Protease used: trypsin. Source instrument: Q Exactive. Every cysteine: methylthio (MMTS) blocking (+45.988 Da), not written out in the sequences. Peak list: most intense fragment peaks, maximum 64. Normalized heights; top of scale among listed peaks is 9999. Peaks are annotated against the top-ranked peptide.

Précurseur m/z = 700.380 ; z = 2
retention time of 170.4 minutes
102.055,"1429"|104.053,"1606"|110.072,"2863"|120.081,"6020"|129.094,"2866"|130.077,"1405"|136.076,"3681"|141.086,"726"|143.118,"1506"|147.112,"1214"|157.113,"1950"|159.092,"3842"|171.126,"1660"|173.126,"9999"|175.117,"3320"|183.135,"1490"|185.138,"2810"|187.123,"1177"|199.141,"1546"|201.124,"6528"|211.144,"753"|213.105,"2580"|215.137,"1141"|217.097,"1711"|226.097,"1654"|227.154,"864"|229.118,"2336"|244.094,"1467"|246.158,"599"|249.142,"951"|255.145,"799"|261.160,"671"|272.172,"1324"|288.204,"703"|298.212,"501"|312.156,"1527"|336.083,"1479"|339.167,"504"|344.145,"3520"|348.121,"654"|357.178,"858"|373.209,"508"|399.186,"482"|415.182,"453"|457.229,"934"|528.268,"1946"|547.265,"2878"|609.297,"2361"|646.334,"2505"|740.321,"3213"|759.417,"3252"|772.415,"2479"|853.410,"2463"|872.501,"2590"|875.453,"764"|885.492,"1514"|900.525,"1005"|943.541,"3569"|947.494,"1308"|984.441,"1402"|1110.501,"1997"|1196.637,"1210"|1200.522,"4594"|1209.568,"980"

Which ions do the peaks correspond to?
104.053 M immonium; 175.117 y1; 201.124 a2; 229.118 b2; 255.145 y2-NH3; 272.172 y2; 298.212 internal IAI; 344.145 b3; 457.229 b4; 528.268 b5; 547.265 y5; 646.334 y6; 759.417 y7; 872.501 y8; 943.541 y9

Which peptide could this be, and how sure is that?
  DLDIAILVGSMPR, probability 90%

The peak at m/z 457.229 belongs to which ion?
m/z 457.229: b4, the first 4 residues (DLDI), charge 1+.

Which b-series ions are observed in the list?
b2, b3, b4 and b5.

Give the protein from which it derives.
Malate dehydrogenase, cytoplasmic (MDH1, Q5ZME2), residues 80 to 92.

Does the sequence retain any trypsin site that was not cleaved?
Missed cleavages: none.